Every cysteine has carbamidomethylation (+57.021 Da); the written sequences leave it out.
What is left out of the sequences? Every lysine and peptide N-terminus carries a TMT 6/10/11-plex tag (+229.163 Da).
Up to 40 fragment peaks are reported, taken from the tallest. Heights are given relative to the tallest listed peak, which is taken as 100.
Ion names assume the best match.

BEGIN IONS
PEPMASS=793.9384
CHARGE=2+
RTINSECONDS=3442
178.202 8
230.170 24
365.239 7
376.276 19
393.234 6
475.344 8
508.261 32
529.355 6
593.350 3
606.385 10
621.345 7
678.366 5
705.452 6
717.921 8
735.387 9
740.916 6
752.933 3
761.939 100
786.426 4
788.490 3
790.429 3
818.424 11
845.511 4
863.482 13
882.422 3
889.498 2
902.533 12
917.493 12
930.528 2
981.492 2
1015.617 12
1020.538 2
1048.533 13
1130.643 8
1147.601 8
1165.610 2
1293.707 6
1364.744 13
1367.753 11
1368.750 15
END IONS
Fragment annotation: 230.170 whole tag, 365.239 a(1), 376.276 y(1), 393.234 b(1), 475.344 y(2), 508.261 b(2), 593.350 a(3), 606.385 y(3), 621.345 b(3), 678.366 b(4), 705.452 y(4), 735.387 b(5), 761.939 prec-64^2, 788.490 y(5)-64, 818.424 b(6)-64, 845.511 y(6)-64, 882.422 b(6), 902.533 y(7)-64, 917.493 b(7)-64, 981.492 b(7), 1015.617 y(8)-64, 1048.533 b(8)-64, 1130.643 y(9)-64, 1147.601 b(9)-64
ID: YDLGGM[+15.9949]VMVK
Assignment confidence: 0.99
PTMs: oxidation on M6
Elemental formula: C65[13C]8H121N13[15N]2O19S2
Theoretical neutral mass: 1585.8614 Da
Bonds covered: 9 of 9
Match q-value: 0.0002
Neutral mass: 1585.862 Da

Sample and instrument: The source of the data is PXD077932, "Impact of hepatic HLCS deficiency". The sample analysed here came from Mus musculus. Sample conditions: run type: fraction series; material: liver; genotype: Hlcs floxed; time: 24 h fasted; tmt mix: eGFP-injected control and iCre-injected Hlcs liver knockout; fraction: 7. Digestion enzyme: trypsin. Instrument used: Orbitrap Fusion Lumos. Fragmentation used: HCD.